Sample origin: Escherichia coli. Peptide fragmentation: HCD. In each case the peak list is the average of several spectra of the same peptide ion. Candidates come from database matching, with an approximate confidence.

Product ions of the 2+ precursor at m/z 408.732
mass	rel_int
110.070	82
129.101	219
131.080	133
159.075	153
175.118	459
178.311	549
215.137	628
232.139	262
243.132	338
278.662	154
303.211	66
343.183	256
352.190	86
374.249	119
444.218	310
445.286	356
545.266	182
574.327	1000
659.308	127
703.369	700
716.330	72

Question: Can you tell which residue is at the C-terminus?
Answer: R = arginine.

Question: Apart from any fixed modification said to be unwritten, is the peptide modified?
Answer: None to report.

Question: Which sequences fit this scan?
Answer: LEEAAKR (99%)

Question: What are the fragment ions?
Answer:
175.12 y1
303.21 y2
374.25 y3
445.29 y4
574.33 y5
703.37 y6
352.19 y6^2+
243.13 b2
278.66 y5-18^2+
343.18 y6-18^2+
215.14 a2

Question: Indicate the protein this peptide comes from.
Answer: Threonine--tRNA ligase (thrS, P0A8M3), residues 236 to 242.

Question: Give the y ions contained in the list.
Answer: y1, y2, y3, y4, y5 and y6.

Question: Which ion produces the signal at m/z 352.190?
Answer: It is y6^2+ at m/z 352.190: the last 6 residues (EEAAKR), charge 2+.

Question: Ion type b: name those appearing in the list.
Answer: b2.